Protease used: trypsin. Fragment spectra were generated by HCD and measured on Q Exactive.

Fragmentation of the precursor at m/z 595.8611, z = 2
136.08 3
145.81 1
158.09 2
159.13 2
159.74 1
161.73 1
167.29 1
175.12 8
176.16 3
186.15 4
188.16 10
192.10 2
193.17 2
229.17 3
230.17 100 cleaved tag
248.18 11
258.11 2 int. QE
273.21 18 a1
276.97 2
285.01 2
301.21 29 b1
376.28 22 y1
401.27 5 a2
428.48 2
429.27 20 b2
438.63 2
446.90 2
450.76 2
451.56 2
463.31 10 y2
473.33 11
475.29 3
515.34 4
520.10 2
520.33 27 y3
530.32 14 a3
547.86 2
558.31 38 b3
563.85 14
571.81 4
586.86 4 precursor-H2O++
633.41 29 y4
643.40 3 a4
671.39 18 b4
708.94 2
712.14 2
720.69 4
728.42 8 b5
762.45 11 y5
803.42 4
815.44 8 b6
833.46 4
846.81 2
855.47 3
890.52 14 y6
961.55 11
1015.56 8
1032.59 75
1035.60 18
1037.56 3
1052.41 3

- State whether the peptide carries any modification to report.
  Yes, record a TMT 6/10/11-plex tag on the N-terminus and a TMT 6/10/11-plex tag on K7.

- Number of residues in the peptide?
  Length: 7 residues.

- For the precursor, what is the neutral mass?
  Using (m/z − 1.00728) × 2, the mass is 1189.708 Da.

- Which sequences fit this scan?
  - [+229.1629]-AQELGSK[+229.1629] 99%

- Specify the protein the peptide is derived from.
  RuvB-like 1 (RUVBL1, Q9Y265), residues 84 to 90.

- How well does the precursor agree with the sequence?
  Taking 595.8609 as the calculated m/z, the error equals +0.3 ppm.

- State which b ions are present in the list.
  b1, b2, b3, b4, b5 and b6.

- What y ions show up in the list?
  y1, y2, y3, y4, y5 and y6.